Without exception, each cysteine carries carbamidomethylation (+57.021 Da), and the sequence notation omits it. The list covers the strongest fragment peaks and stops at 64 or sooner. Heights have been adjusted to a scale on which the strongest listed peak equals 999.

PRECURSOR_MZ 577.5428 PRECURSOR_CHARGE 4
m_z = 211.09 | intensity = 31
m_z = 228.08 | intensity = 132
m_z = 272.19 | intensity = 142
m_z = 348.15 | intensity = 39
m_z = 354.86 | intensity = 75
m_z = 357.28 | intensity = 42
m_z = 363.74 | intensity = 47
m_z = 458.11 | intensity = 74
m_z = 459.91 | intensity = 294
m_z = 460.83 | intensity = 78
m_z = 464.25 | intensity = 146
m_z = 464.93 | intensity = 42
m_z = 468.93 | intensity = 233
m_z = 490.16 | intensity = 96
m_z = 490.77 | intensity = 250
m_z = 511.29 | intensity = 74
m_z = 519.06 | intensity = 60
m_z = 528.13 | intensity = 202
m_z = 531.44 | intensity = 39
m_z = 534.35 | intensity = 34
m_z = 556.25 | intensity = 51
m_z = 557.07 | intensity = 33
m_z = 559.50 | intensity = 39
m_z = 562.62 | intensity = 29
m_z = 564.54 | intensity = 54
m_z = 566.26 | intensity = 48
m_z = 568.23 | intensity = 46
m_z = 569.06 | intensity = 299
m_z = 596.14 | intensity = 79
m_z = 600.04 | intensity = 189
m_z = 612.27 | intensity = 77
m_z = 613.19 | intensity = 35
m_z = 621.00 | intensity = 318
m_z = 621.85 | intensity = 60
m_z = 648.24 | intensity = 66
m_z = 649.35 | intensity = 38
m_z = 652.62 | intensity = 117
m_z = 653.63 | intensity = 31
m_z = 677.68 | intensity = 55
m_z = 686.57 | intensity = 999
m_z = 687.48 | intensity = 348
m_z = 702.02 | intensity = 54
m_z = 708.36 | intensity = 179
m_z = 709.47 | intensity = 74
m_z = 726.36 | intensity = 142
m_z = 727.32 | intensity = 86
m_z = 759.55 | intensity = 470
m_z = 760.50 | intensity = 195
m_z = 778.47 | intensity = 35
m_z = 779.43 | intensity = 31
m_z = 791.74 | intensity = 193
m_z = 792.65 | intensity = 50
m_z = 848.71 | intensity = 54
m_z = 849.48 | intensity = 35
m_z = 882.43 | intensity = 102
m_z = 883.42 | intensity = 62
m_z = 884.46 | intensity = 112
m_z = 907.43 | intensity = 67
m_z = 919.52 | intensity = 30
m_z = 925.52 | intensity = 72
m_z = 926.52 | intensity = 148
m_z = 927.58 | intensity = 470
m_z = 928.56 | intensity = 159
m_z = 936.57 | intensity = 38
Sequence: RTVPTKLEEGEMPLNTYSNK, 99%
Mods: none
Molecular formula: C99H163N27O34S
Theoretical neutral mass: 2306.1576 Da
Intensity explained: 45%
Backbone bonds with an ion: 9 of 19
Measured neutral mass: 2306.142 Da
Order not shown by the fragments: R1-V3, T5-E8, E9-E11, P13-L14, S18-K20
Ion assignments: y(3) at 348.15; y(4) at 511.29; y(5) at 612.27; y(6) at 726.36; y(8) at 936.57; y(8)++ at 468.93; y(16)++ at 927.58; b(3) at 357.28; b(4)++ at 228.08; b(8) at 925.52; b(11)++ at 621.00; b(12)++ at 686.57; b(14)++ at 791.74; b(16)+++ at 600.04; y(6)-H2O at 708.36; b(7)-H2O at 778.47; b(9)++ or b(14)+++ at 528.13; y(5) isotope at 613.19; y(6)-H2O isotope at 709.47; y(6) isotope at 727.32

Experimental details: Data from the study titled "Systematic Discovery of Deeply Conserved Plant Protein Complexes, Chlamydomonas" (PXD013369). The origin of the sample is Chlamydomonas reinhardtii. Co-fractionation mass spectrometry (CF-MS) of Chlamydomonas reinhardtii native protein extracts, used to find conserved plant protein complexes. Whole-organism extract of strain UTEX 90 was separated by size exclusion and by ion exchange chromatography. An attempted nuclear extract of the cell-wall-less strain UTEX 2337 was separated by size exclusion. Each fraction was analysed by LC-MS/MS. The protease here was trypsin. Expect fragment mass errors of up to 0.5 m/z.